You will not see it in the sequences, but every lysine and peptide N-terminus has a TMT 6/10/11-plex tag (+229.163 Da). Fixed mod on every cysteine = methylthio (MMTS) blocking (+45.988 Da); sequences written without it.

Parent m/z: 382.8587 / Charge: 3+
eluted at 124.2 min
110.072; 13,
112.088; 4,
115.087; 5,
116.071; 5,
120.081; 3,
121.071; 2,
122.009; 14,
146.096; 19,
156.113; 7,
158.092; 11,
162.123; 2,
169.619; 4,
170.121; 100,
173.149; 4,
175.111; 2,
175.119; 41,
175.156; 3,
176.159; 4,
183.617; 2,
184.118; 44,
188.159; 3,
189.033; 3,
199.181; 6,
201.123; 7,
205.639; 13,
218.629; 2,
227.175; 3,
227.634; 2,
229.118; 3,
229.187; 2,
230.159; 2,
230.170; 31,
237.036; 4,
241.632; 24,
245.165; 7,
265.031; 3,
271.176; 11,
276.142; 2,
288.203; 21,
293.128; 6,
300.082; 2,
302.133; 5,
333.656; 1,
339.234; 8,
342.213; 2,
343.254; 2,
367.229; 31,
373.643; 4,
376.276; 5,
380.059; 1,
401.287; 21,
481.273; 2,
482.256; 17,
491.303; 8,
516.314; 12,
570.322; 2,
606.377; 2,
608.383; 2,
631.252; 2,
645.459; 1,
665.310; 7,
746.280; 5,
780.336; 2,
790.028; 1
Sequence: HDCDLLR 99%
PTMs: only the fixed ones | Elemental formula: C44[13C]4H80N13[15N]O14S2 | Calculated mass: 1145.5524 Da | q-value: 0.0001 | Neutral mass: 1145.554 Da | Order not shown by the fragments: none
Peak assignments: 110.072: H immonium, 112.088: R-NH3 immonium, 158.092: y1-NH3+, 175.119: y1+, 184.118: b1++, 199.181: LL-CO internal, 201.123: DL-CO internal, 227.175: LL internal, 229.118: DL internal, 230.170: tag ion, 237.036: DC-CO internal, 241.632: b2++, 265.031: DC internal, 271.176: y2-NH3+, 288.203: y2+, 339.234: a1+, 367.229: b1+, 373.643: b4++, 380.059: DCD internal, 401.287: y3+, 482.256: b2+, 516.314: y4+, 631.252: b3+, 665.310: y5+, 746.280: b4+, 780.336: y6+

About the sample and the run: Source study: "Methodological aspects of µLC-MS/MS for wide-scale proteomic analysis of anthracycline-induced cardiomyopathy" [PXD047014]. The sample was taken from Oryctolagus cuniculus. The sample: strain: New Zealand White; material: left ventricular myocardium; tmt channels: daunorubicin-treated and saline control, 3 animals each. Protease for the digest: trypsin. Fragmentation was carried out by HCD, with Q Exactive as the instrument.